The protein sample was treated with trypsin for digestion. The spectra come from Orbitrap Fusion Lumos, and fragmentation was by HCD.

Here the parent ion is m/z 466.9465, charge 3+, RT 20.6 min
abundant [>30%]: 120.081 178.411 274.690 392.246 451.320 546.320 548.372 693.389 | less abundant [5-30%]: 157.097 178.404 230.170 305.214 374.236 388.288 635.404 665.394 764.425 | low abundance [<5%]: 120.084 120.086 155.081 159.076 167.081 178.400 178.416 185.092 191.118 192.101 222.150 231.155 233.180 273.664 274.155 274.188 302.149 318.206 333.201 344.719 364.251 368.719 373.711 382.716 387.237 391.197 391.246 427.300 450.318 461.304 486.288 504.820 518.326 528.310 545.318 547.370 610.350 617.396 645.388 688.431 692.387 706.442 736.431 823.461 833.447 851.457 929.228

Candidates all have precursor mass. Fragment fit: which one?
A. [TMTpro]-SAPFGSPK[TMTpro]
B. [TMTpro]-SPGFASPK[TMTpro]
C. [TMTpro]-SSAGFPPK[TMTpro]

The answer is B. Matches among the b and y ions: 8 for A, 11 for B and 5 for C.

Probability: 0.99
Fragment assignments: 451.320 y1, 548.372 y2, 274.690 y2²⁺, 635.404 y3, 318.206 y3²⁺, 706.442 y4, 392.246 b1, 546.320 b3, 693.389 b4, 764.425 b5, 851.457 b6, 617.396 y3-H2O, 688.431 y4-H2O, 344.719 y4-H2O²⁺, 528.310 b3-H2O, 833.447 b6-H2O, 364.251 a1, 461.304 a2, 518.326 a3, 665.394 a4, 736.431 a5, 823.461 a6, 155.081 PG internal, 157.097 SP-CO internal, 159.076 AS internal, 167.081 SP-H2O internal, 185.092 SP internal, 302.149 PGF internal, 120.081 immonium F, 305.214 cleaved tag